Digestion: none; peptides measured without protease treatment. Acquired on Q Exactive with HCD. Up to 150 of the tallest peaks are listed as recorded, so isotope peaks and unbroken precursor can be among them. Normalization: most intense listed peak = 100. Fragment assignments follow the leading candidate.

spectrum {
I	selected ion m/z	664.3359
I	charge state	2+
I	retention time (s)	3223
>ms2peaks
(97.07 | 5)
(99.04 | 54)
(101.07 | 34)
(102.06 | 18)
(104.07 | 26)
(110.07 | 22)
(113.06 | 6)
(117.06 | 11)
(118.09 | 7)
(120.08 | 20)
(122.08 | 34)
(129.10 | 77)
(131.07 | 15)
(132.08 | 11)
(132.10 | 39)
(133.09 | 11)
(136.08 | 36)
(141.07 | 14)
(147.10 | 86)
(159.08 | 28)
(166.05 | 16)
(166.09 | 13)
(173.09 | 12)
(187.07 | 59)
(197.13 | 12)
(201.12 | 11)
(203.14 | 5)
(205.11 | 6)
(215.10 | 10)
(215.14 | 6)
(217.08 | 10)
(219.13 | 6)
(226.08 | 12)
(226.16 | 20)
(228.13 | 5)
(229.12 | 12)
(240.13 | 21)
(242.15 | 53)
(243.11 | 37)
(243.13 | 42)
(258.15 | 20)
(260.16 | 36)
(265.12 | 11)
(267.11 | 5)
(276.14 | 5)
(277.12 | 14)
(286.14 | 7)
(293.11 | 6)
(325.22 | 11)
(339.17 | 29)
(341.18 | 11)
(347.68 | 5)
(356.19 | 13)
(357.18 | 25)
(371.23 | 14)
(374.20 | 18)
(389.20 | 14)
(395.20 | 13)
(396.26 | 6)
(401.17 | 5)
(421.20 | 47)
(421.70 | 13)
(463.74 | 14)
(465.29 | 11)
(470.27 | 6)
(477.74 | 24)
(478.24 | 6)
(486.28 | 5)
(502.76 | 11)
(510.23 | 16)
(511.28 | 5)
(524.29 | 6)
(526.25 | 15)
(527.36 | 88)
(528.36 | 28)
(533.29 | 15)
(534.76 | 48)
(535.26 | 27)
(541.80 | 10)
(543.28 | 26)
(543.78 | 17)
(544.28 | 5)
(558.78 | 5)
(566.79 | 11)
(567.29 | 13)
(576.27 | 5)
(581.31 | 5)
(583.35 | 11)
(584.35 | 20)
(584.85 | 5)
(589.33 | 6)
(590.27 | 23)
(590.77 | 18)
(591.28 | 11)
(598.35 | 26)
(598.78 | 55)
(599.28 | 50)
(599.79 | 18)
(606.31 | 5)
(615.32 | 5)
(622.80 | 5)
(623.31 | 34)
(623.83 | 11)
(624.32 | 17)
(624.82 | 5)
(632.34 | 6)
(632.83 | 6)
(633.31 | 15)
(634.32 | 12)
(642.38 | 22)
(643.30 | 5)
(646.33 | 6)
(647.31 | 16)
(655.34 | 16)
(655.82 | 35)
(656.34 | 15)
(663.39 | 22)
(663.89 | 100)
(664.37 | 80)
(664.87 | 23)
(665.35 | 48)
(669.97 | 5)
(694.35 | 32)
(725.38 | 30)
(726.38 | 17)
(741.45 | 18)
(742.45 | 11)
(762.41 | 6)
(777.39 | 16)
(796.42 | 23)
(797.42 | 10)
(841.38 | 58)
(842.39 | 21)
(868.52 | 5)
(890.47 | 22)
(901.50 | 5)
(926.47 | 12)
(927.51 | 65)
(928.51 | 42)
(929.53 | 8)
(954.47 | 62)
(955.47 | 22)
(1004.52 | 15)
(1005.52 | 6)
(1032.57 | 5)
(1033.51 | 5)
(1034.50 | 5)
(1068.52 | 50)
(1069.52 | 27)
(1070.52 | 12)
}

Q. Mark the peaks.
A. y1 (132.10) | y2 (260.16) | y3 (374.20) | b2 (258.15) | b3 (395.20) | b4 (510.23) | b5 (623.31) | b6 (694.35) | b6++ (347.68) | b7 (841.38) | b7++ (421.20) | b8 (954.47) | b8++ (477.74) | b9 (1068.52) | b9++ (534.76) | b10++ (598.78) | y2-H2O (242.15) | y2-NH3 (243.13) | y3-H2O (356.19) | y3-NH3 (357.18) | y4-NH3 (470.27) | b2-H2O (240.13) | b6-NH3++ (339.17) | b7-CH4SO (777.39) | b8-CH4SO (890.47) | b9-CH4SO (1004.52) | b9-NH3++ (526.25) | b10-NH3++ (590.27) | a8 (926.47) | precursor-CH4SO++ (632.34) | precursor-NH3++ (655.82) | imm. Q (101.07) | imm. E (102.06) | imm. H (110.07) | b7++ M+1 (421.70) | b8++ M+1 (478.24) | b10-NH3++ M+1 (590.77) | b10-NH3++ M+2 (591.28) | b10++ M+1 (599.28) | b10++ M+2 (599.79) | b5 M+1 (624.32) | b7 M+1 (842.39) | b8 M+1 (955.47) | b9-CH4SO M+1 (1005.52) | b9 M+1 (1069.52) | b9 M+2 (1070.52)

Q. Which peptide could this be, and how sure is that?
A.
1. KEHDLAM[Oxidation]INQL: 0.99

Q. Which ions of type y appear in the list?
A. y1, y2 and y3.

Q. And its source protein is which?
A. Interactor protein for cytohesin exchange factors 1 (IPCEF1, Q8WWN9), residues 369 to 379 (not unique: other genes encoding it, 1).